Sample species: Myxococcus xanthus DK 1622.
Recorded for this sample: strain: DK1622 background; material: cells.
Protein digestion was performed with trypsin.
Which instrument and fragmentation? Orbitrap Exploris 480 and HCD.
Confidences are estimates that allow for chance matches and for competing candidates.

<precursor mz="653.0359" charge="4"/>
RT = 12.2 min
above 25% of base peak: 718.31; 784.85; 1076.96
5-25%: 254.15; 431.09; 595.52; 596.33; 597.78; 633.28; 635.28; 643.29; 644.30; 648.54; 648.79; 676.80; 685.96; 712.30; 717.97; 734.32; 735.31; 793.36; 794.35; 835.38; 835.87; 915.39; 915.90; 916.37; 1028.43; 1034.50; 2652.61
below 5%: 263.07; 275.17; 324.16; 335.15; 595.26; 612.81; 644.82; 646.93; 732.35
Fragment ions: 275.17 y3, 324.16 int. PPE, 597.78 y11 2+, 633.28 y12 2+, 648.54 precursor-H2O 4+, 648.79 precursor-NH3 4+, 676.80 y13 2+, 685.96 y19 3+, 718.31 y20 3+, 734.32 y14 2+, 784.85 y15 2+, 793.36 y22 3+, 835.38 y16 2+, 915.39 y17 2+, 1028.43 y19 2+, 1034.50 y10, 1076.96 y20 2+
ID: C(+57.02)APKPPEC(+57.02)TTDSAC(+57.02)GSGRIC(+57.02)EAGK (prob. 0.99)
Molecular formula: C102H169N33O39S4 | Monoisotopic mass: 2608.1138 Da | Explained intensity: 68% | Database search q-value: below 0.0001 | Species: Myxococcus xanthus | Order taken from the database: C1-A2, P3-K4, P6-E7, G15-E21, A22-K24